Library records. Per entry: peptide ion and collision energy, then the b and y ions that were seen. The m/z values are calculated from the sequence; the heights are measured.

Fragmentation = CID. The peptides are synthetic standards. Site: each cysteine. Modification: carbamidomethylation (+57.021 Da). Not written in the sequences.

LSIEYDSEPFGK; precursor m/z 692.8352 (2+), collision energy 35
201.123:234 [b2]
204.134:220 [y2]
314.207:211 [b3]
351.203:274 [y3]
390.182:95 [y7++]
443.250:1669 [b4]
448.255:5541 [y4]
471.714:59 [y8++]
536.235:148 [y9++]
577.298:1084 [y5]
592.777:4648 [y10++]
606.313:762 [b5]
636.293:458 [y11++]
664.330:2785 [y6]
721.340:721 [b6]
779.357:5351 [y7]
808.372:300 [b7]
937.415:1496 [b8]
942.420:9999 [y8]
1034.468:142 [b9]
1071.463:5361 [y9]
1181.536:611 [b10]
1184.547:1869 [y10]
1238.558:194 [b11]
1271.579:514 [y11]

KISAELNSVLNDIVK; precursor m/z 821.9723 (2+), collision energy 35
242.186:164 [b2]
246.181:577 [y2]
329.218:267 [b3]
359.265:1046 [y3]
378.716:151 [b7++]
400.255:446 [b4]
422.232:99 [b8++]
444.263:97 [y8++]
474.292:1156 [y4]
501.285:636 [y9++]
528.308:438 [b10++]
529.298:1523 [b5]
585.330:338 [b11++]
588.335:2641 [y5]
622.348:165 [y11++]
642.382:4170 [b6]
642.843:4170 [b12++]
657.867:244 [y12++]
699.385:627 [b13++]
701.383:5566 [y13++]
701.419:5566 [y6]
748.920:600 [b14++]
756.425:1871 [b7]
757.925:1739 [y14++]
800.488:3149 [y7]
843.457:819 [b8]
887.520:4755 [y8]
942.525:3921 [b9]
1001.563:8295 [y9]
1055.609:2651 [b10]
1114.647:6801 [y10]
1169.652:1026 [b11]
1243.689:3169 [y11]
1284.679:3581 [b12]
1314.726:1970 [y12]
1397.763:2895 [b13]
1401.758:9999 [y13]
1496.832:3081 [b14]
1514.842:2047 [y14]

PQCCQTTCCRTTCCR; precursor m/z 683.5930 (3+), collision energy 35
226.119:2807 [b2]
248.094:14 [y3++]
335.150:510 [y2]
349.141:96 [y5++]
386.149:1620 [b3]
427.192:344 [y6++]
495.180:690 [y3]
507.207:1022 [y7++]
546.180:537 [b4]
587.223:1805 [y8++]
596.228:1064 [y4]
637.746:3923 [y9++]
676.752:498 [b10++]
688.270:1433 [y10++]
697.276:859 [y5]
727.276:148 [b11++]
775.286:124 [b6]
777.799:119 [b12++]
832.315:9999 [y12++]
853.377:71 [y6]
857.815:222 [b13++]
876.334:133 [b7]
937.830:65 [b14++]
1013.407:140 [y7]
1036.365:78 [b8]
1196.395:14 [b9]

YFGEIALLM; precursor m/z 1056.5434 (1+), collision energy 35
311.139:39 [b2]
368.160:75 [b3]
376.226:47 [y3]
447.264:257 [y4]
497.203:248 [b4]
560.348:120 [y5]
610.287:585 [b5]
681.324:1942 [b6]
689.390:49 [y6]
746.412:87 [y7]
794.408:6625 [b7]
893.480:23 [y8]
907.492:9999 [b8]

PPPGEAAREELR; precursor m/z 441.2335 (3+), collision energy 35
175.119:90 [y1]
195.113:337 [b2]
209.126:5 [y3++]
288.203:1369 [y2]
292.166:4 [b3]
349.187:21 [b4]
351.698:10 [y5++]
387.217:74 [y6++]
388.706:68 [b8++]
417.246:38 [y3]
422.735:578 [y7++]
453.227:113 [b9++]
478.230:193 [b5]
487.257:70 [y8++]
515.767:464 [y9++]
517.749:1694 [b10++]
546.288:92 [y4]
549.267:29 [b6]
564.294:9999 [y10++]
574.291:190 [b11++]
612.820:5026 [y11++]
620.304:15 [b7]
702.389:2 [y5]
773.426:5 [y6]
776.405:1 [b8]
844.464:8 [y7]
1030.528:5 [y9]

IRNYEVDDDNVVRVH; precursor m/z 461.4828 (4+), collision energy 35
135.600:1 [b2++]
156.077:184 [y1]
170.776:7 [y4+++]
192.621:3 [b3++]
203.799:3 [y5+++]
206.127:6 [y3++]
241.814:13 [y6+++]
255.145:89 [y2]
255.661:89 [y4++]
270.192:171 [b2]
274.153:280 [b4++]
280.156:8 [y7+++]
305.195:36 [y5++]
318.498:77 [y8+++]
338.674:4875 [b5++]
356.840:1116 [y9+++]
362.217:333 [y6++]
384.235:460 [b3]
388.208:2973 [b6++]
389.863:4419 [y10+++]
411.246:232 [y3]
419.730:490 [y7++]
432.877:141 [y11+++]
445.722:525 [b7++]
477.244:2206 [y8++]
487.232:202 [y12+++]
503.235:145 [b8++]
510.315:522 [y4]
525.246:35 [y13+++]
530.262:111 [b13+++]
534.757:9999 [y9++]
547.299:803 [b4]
560.749:99 [b9++]
563.285:318 [b14+++]
577.280:381 [y14+++]
609.383:212 [y5]
617.770:306 [b10++]
648.813:480 [y11++]
667.305:49 [b11++]
676.341:2600 [b5]
716.839:6 [b12++]
723.426:59 [y6]
730.344:8 [y12++]
775.410:225 [b6]
787.366:15 [y13++]
794.889:23 [b13++]
838.453:12 [y7]
844.424:3 [b14++]
890.437:12 [b7]
953.480:2 [y8]
1005.464:1 [b8]
1068.507:2 [y9]

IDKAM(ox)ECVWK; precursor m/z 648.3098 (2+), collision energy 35
229.118:75 [b2]
288.147:714 [b5++]
333.192:1518 [y2]
352.668:103 [b6++]
357.213:496 [b3]
361.171:56 [y5++]
428.250:1284 [b4]
432.261:632 [y3]
434.688:876 [y6++]
470.207:449 [y7++]
482.217:238 [b8++]
534.254:9999 [y8++]
575.257:1455 [b9++]
575.286:1455 [b5]
591.768:7387 [y9++]
592.291:7387 [y4]
704.328:1341 [b6]
721.334:1660 [y5]
864.359:483 [b7]
868.369:1909 [y6]
939.406:4975 [y7]
963.427:1957 [b8]
1067.501:626 [y8]
1149.507:1847 [b9]
1182.528:105 [y9]